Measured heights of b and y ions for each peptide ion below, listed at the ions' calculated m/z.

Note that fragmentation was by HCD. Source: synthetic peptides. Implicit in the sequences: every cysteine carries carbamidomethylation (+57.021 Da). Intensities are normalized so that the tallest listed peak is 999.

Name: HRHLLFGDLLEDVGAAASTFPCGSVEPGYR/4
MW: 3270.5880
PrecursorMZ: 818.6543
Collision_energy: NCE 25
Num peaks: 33
175.119 40 y(1)
246.632 40 y(4)++
294.167 20 b(2)
488.759 20 b(8)++
492.257 220 y(4)
534.951 50 b(14)+++
545.301 40 b(9)++
558.630 100 b(15)+++
561.256 999 y(10)++
582.309 100 b(16)+++
601.843 40 b(10)++
605.988 50 b(17)+++
621.299 120 y(5)
634.790 120 y(11)++
666.365 50 b(11)++
720.367 50 y(6)
723.878 70 b(12)++
773.412 50 b(13)++
801.923 110 b(14)++
807.400 60 y(7)
837.442 180 b(15)++
864.421 170 y(8)
872.960 210 b(16)++
908.479 210 b(17)++
951.995 60 b(18)++
1002.518 100 b(19)++
1024.452 110 y(9)
1076.053 170 b(20)++
1121.504 649 y(10)
1233.105 20 b(23)++
1268.573 50 y(11)
1369.620 20 y(12)
1446.749 20 b(12)

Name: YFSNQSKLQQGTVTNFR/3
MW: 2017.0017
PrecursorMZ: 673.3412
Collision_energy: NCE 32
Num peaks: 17
175.119 241 y(1)
311.139 428 b(2)
322.187 66 y(2)
398.171 66 b(3)
436.230 66 y(3)
537.278 527 y(4)
636.346 285 y(5)
646.359 198 y(11)++
689.875 439 y(12)++
737.394 373 y(6)
794.416 999 y(7)
810.926 274 y(14)++
854.442 977 y(15)++
922.474 604 y(8)
927.977 285 y(16)++
1050.533 450 y(9)
1163.617 384 y(10)

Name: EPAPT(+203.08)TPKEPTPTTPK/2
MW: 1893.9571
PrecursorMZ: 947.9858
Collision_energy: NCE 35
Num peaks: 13
147.113 120 y(1)
227.103 100 b(2)
244.166 999 y(2)
298.140 60 b(3)
345.213 140 y(3)
543.314 330 y(5)
548.306 70 y(10)++
598.830 80 y(11)++
741.414 390 y(7)
870.457 100 y(8)
998.552 60 y(9)
1095.604 899 y(10)
1196.652 160 y(11)

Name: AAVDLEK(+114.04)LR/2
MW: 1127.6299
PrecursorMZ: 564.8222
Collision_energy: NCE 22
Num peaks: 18
143.081 150 b(2)
175.119 160 y(1)
242.150 230 b(3)
288.203 110 y(2)
357.177 200 b(4)
386.737 50 y(5)++
444.251 60 y(6)++
470.261 130 b(5)
493.785 999 y(7)++
529.304 160 y(8)++
530.341 250 y(3)
599.304 100 b(6)
659.383 490 y(4)
772.468 320 y(5)
841.441 70 b(7)
887.495 849 y(6)
954.525 110 b(8)
986.563 180 y(7)

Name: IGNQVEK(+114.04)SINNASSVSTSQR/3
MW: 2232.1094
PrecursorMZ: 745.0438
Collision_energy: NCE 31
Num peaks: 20
171.113 80 b(2)
175.119 130 y(1)
285.156 90 b(3)
303.178 50 y(2)
390.210 100 y(3)
413.214 130 b(4)
491.257 150 y(4)
512.283 130 b(5)
578.289 729 y(5)
599.315 50 b(10)++
641.325 70 b(6)
677.358 290 y(6)
691.855 60 b(12)++
764.390 529 y(7)
851.422 999 y(8)
861.424 80 y(15)++
922.459 280 y(9)
1036.502 170 y(10)
1150.545 220 y(11)
1350.661 70 y(13)

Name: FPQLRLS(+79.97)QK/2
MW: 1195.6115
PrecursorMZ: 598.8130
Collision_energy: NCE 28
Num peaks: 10
147.113 310 y(1)
245.128 220 b(2)
275.171 210 y(2)
373.187 150 b(3)
442.170 100 y(3)
486.271 210 b(4)
525.279 999 y(8)++
642.372 270 b(5)
711.355 90 y(5)
755.456 290 b(6)

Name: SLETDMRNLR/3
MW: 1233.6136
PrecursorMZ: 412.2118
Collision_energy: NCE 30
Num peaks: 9
175.119 90 y(1)
201.123 100 b(2)
288.203 20 y(2)
345.197 699 y(5)++
402.246 50 y(3)
402.711 40 y(6)++
453.235 220 y(7)++
517.756 999 y(8)++
574.298 110 y(9)++

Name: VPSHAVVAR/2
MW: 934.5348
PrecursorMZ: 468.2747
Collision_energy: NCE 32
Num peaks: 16
175.119 60 y(1)
197.128 70 b(2)
246.156 20 y(2)
284.160 20 b(3)
326.698 549 y(6)++
345.224 60 y(3)
370.214 250 y(7)++
418.741 999 y(8)++
421.219 20 b(4)
444.293 180 y(4)
492.257 40 b(5)
515.330 410 y(5)
591.325 20 b(6)
652.389 180 y(6)
739.421 400 y(7)
836.474 140 y(8)

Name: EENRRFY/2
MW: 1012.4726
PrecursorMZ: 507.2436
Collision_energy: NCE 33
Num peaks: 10
182.081 793 y(1)
259.092 95 b(2)
321.180 48 y(4)++
329.150 95 y(2)
343.172 349 b(5)++
378.201 999 y(5)++
416.707 602 b(6)++
442.722 476 y(6)++
485.251 206 y(3)
685.338 79 b(5)

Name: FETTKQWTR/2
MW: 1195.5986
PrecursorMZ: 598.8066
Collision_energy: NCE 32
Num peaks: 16
175.119 230 y(1)
276.167 150 y(2)
277.118 729 b(2)
359.703 150 y(5)++
378.166 110 b(3)
410.227 130 y(6)++
460.751 669 y(7)++
462.246 370 y(3)
479.214 10 b(4)
525.272 280 y(8)++
590.305 989 y(4)
718.399 529 y(5)
735.367 40 b(6)
819.447 539 y(6)
920.495 999 y(7)
1049.537 150 y(8)